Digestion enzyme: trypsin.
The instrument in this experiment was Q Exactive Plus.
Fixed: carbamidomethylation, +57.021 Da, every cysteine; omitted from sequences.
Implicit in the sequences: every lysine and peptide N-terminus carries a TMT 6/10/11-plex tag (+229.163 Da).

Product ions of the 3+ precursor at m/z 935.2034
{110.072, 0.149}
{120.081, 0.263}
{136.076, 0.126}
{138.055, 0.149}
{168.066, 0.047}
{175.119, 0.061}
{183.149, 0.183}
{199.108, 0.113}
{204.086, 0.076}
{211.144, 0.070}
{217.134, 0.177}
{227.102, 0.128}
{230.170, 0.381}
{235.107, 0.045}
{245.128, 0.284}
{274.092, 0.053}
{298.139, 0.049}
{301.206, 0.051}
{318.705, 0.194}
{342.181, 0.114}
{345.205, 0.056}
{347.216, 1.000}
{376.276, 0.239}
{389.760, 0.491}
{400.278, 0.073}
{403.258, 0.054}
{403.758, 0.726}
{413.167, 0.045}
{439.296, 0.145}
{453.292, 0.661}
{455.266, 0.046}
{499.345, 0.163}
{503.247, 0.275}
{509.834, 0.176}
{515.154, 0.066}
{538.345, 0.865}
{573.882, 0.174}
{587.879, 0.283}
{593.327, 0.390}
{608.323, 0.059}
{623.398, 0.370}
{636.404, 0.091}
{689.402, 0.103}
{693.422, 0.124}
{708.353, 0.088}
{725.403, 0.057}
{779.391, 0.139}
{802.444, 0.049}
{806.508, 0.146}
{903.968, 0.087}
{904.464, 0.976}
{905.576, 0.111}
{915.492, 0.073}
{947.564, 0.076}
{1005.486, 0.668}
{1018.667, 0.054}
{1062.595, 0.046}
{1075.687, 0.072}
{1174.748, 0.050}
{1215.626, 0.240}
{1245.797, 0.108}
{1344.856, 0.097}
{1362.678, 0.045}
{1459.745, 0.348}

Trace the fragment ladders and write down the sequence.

The precursor appears at m/z 935.2034 with charge 3+; its neutral mass is 2802.588 Da.

y series, read from the C-terminus, beginning at water plus a proton (19.018):
y1 376.276: +357.258 = K(+229.16)
y3 593.327: +217.051 = a gap (could be C(+57.02) + G, in either order)
y4 708.353: +115.026 = D
y5 779.391: +71.038 = A
y7 1005.486: +226.095 = a gap (could be E + P, in either order)
y9 1215.626: +210.140 = a gap (could be L/I + P, in either order)
y11 1459.745: +244.119 = a gap (could be F + P, or L/I + M, in either order)
Step from the final y ion to the whole peptide (MH+): 1343.85 = an unassigned stretch

b ions read from the N-terminal end; the starting point is a proton (1.007):
b1 301.206: +300.199 = A with the terminal +229.16
b2 400.278: +99.072 = V
b3 499.345: +99.067 = V
b4 636.404: +137.059 = H
b5 693.422: +57.018 = G
b6 806.508: +113.086 = L/I
b7 905.576: +99.068 = V
b8 1018.667: +113.091 = L/I
b9 1075.687: +57.020 = G
b10 1174.748: +99.061 = V
b11 1245.797: +71.049 = A
b12 1344.856: +99.059 = V

The steps fix AVVHGLVLGVAV[244.119 Da][210.140 Da][226.095 Da]AD[217.051 Da]K, where a mass stands for residues that they leave open. L = Leu or Ile.

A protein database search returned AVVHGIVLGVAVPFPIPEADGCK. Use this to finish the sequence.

- PF: calculated 244.121, observed 244.119
- PI: calculated 210.137, observed 210.140
- PE: calculated 226.095, observed 226.095
- GC[Carbamidomethyl]: calculated 217.052, observed 217.051
Whole peptide: calculated 2802.587 Da, measured 2802.588.

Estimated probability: 0.99
Peaks accounted for: b5++ = 347.216, b9++ = 538.345, b6++ = 403.758, y7+ = 1005.486, b7++ = 453.292, y3+ = 593.327, whole tag = 230.170, b11++ = 623.398, y11+ = 1459.745, internal PF = 245.128, b10++ = 587.879, y7++ = 503.247, imm(F) = 120.081, y9+ = 1215.626, y1+ = 376.276, b4++ = 318.705, internal PI-CO = 183.149, internal PF-CO = 217.134, b8++ = 509.834, b3+ = 499.345, imm(H) = 110.072, b6+ = 806.508, y5+ = 779.391, internal PE = 227.102, b5+ = 693.422, internal PFP = 342.181, internal PE-CO = 199.108, b7+ = 905.576, b11+ = 1245.797, b12+ = 1344.856, b4+ = 636.404, y4+ = 708.353, b2+ = 400.278, b9+ = 1075.687, internal PI = 211.144, b8+ = 1018.667, b1+ = 301.206, b10+ = 1174.748, internal PEA = 298.139, internal PFPI = 455.266, internal PEAD = 413.167